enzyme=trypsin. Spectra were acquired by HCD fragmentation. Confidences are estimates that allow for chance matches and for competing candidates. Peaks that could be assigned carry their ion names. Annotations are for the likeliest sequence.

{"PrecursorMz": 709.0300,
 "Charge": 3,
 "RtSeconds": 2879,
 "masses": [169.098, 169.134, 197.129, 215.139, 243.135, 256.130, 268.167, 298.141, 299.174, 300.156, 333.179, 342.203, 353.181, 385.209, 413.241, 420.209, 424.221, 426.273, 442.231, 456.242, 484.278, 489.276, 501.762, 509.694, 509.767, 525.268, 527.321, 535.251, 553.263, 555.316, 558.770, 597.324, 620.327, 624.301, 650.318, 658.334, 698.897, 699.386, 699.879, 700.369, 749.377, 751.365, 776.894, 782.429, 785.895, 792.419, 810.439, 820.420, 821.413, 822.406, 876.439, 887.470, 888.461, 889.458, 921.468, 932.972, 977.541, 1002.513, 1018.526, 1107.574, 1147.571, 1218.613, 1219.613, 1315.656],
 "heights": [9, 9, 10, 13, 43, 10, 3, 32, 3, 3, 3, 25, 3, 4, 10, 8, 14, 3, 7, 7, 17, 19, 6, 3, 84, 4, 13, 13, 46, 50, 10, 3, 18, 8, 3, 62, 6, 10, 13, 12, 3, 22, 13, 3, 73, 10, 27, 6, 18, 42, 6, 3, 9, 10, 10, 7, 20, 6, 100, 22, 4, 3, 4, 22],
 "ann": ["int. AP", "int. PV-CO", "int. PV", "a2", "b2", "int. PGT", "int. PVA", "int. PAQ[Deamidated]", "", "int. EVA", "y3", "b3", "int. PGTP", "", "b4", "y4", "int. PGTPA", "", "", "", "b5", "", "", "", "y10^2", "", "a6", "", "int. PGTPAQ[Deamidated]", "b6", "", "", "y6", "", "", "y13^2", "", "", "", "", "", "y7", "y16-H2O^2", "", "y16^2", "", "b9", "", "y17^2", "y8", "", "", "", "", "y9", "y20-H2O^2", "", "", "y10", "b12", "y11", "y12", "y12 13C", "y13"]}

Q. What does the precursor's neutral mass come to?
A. 2124.068 Da, found by subtracting 1.00728 from the m/z and multiplying the difference by 3.

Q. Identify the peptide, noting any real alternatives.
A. LEVAAAPGTPAQ[Deamidated]PVAMSLSADK (good, 90%)

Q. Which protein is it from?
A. COMM domain-containing protein 4 (COMMD4, Q9H0A8), residues 159 to 180.

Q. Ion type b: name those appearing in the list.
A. b2, b3, b4, b5, b6, b9 and b12.

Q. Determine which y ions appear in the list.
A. y3, y4, y6, y7, y8, y9, y10, y11, y12, y13, y16 and y17.